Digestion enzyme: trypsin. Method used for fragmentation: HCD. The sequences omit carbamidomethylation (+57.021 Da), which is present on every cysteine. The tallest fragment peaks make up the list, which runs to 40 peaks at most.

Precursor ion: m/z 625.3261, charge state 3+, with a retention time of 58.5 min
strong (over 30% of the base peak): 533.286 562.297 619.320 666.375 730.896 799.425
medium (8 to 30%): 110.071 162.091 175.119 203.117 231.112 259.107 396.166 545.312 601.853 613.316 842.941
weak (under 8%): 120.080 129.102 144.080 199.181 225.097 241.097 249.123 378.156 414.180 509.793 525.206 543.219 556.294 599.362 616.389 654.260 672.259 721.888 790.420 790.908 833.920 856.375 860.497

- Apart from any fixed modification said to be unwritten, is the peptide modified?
  Yes. Mods: acetylation on the N-terminus.

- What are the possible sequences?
  (+42.01)-FSHEEIAMATVTALRR (confidence 0.99)

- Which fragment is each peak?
  175.119  y1
616.389  y5
509.793  y9²⁺
545.312  y10²⁺
601.853  y11²⁺
666.375  y12²⁺
730.896  y13²⁺
799.425  y14²⁺
533.286  y14³⁺
842.941  y15²⁺
562.297  y15³⁺
414.180  b3
543.219  b4
672.259  b5
856.375  b7
599.362  y5-NH3
721.888  y13-H2O²⁺
790.420  y14-H2O²⁺
790.908  y14-NH3²⁺
259.107  b2-H2O
396.166  b3-H2O
525.206  b4-H2O
162.091  a1
249.123  a2
619.320  prec-H2O³⁺
225.097  internal SH
110.071  imm(H)
120.080  imm(F)